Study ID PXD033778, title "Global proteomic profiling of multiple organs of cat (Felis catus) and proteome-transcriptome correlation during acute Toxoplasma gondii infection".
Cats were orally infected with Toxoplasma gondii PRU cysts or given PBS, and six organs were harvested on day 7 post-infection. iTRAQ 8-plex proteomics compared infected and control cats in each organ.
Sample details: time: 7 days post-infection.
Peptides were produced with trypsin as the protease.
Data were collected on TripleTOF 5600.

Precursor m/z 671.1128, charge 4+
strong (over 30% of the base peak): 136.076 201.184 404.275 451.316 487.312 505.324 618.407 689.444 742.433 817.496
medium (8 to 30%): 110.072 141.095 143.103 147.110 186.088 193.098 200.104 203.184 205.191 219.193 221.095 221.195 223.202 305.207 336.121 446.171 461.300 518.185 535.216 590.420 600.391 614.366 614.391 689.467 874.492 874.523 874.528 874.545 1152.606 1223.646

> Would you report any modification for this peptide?
Yes, record an iTRAQ 8-plex tag on the N-terminus and an iTRAQ 8-plex tag on K20.

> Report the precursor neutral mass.
2680.422 Da; that is (m/z − 1.00728) times 4.

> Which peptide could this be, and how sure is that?
(itraq8)-VTIAQGYDALSSMANIAGYK(itraq8) (99%)

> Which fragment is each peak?
136.076	imm(Y)
404.275	b1
451.316	y1
487.312	b2-18
505.324	b2
590.420	a3
600.391	b3-18
614.366	y2
618.407	b3
689.444	b4
742.433	y4
817.496	b5
874.528	b6
1152.606	b8
1223.646	b9

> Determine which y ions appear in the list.
y1, y2 and y4.